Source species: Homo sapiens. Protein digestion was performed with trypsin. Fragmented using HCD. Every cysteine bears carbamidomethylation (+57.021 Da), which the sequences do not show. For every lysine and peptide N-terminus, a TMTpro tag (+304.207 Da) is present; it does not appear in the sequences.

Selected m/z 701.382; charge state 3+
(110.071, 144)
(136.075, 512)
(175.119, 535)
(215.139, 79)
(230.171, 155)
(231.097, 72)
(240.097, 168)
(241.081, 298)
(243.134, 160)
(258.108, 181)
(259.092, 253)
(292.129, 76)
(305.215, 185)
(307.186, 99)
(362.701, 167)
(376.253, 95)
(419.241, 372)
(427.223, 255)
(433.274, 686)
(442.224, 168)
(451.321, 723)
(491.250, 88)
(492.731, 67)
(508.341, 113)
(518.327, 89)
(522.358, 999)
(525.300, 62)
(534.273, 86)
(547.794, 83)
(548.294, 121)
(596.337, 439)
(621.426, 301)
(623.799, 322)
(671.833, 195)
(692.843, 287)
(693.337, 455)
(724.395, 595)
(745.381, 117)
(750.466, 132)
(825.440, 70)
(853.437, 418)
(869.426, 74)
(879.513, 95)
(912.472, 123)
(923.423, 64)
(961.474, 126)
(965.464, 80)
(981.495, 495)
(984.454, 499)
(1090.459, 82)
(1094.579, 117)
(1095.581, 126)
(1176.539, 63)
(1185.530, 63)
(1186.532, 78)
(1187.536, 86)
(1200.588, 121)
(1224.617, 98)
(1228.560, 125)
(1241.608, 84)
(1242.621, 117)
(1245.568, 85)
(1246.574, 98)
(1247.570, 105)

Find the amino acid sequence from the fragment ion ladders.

The precursor m/z of 701.382 at charge 3+ translates to a neutral mass of 2101.124 Da.

y series, read from the C-terminus, starting from water plus a proton (19.018):
y1 451.321: +432.303 = K(+304.21)
y2 522.358: +71.037 = A
y3 621.426: +99.068 = V
y4 750.466: +129.040 = E
y5 879.513: +129.047 = E
Beyond the last y ion, up to the whole peptide (MH+): 1222.62 = a stretch that the mass alone does not identify

From the N-terminus, the b series, with one proton (1.007) as its origin:
b1 433.274: +432.267 = Q with the terminal +304.21
b2 596.337: +163.063 = Y
b3 724.395: +128.058 = Q
b4 853.437: +129.042 = E
b5 981.495: +128.058 = Q
b6 1094.579: +113.084 = L/I

The complement of y 879.513 lies 129.05 from b 1094.579: E

Calculated mass 2101.119 Da; matched peptide QYQEQLEEEVAK. Caveat: nothing in these steps tells L from I.

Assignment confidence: very strong
Fragment assignments: {"y1": 451.32, "y2": 522.36, "y3": 621.43, "y4": 750.47, "y5": 879.51, "b1": 433.27, "b2": 596.34, "b3": 724.40, "b4": 853.44, "b5": 981.50, "b6": 1094.58, "a4": 825.44, "LE-CO internal": 215.14, "EE-CO internal": 231.10, "QE-H2O internal": 240.10, "EE-H2O internal": 241.08, "LE internal": 243.13, "QE internal": 258.11, "EE internal": 259.09, "YQ internal": 292.13, "immonium Y": 136.08, "intact tag": 305.22, "b6 isotope": 1095.58}